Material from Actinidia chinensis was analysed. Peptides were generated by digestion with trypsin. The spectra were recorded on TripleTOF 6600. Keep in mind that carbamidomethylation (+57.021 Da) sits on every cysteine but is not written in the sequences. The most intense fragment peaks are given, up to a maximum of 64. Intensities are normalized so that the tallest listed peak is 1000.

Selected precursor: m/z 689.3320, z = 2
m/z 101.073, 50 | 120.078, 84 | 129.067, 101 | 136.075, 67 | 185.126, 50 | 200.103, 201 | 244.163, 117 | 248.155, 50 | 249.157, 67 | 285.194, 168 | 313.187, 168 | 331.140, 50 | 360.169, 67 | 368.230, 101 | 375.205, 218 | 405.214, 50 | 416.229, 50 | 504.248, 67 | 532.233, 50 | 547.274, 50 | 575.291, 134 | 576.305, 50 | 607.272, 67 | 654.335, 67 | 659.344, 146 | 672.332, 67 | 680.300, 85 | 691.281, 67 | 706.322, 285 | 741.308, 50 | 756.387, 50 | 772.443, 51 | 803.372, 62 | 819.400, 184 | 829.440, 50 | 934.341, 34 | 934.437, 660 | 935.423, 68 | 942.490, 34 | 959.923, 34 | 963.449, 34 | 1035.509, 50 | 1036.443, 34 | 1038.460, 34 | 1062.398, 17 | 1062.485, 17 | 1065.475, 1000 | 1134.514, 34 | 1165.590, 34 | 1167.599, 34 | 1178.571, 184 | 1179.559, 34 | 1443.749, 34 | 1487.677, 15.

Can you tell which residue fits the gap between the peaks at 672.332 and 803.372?
A difference of 131.040 is observed; it matches methionine (M), residue mass 131.040.

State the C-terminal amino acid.
Lysine (K)

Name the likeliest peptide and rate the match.
GAALMDIMAEMPK (confidence 0.99)

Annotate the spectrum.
{"101.073": "a2", "129.067": "b2", "200.103": "b3", "244.163": "y2", "285.194": "a4", "313.187": "b4", "375.205": "y3", "504.248": "y4", "575.291": "y5", "654.335": "b7-H2O", "672.332": "b7", "706.322": "y6", "803.372": "b8", "819.400": "y7", "934.437": "y8", "1065.475": "y9", "1134.514": "b11", "1178.571": "y10"}

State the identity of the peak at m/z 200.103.
Peak m/z 200.103 -> b3: the first 3 residues (GAA), charge 1+.